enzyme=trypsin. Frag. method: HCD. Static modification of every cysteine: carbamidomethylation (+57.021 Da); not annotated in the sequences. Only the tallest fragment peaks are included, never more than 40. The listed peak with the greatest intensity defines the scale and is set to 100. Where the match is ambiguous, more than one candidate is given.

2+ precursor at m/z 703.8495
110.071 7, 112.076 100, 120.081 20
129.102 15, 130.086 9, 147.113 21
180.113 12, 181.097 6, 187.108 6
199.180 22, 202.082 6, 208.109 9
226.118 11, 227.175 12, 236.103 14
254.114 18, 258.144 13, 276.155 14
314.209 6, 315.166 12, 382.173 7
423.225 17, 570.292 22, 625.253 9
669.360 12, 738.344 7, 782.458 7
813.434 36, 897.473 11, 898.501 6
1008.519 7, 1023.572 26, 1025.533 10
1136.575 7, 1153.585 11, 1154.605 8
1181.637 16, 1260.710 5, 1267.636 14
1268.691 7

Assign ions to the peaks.
147.113	y1+
276.155	y2+
423.225	y3+
570.292	y4+
669.360	y5+
897.473	y7+
1025.533	y8+
1153.585	y9+
1267.636	y10+
254.114	b2+
382.173	b3+
625.253	b5+
738.344	b6+
129.102	y1-H2O+
130.086	y1-NH3+
258.144	y2-H2O+
1136.575	y9-NH3+
236.103	b2-H2O+
112.076	a1+
226.118	a2+
120.081	immonium F

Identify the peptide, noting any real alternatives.
- [+42.0106]-PNQQDIVFFEK | high

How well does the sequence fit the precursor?
Against the calculated m/z of 703.8512, the error is -2.4 ppm.

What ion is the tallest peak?
At m/z 112.076 the ion is a1+, which denotes the first residue (P), charge 1+, minus CO.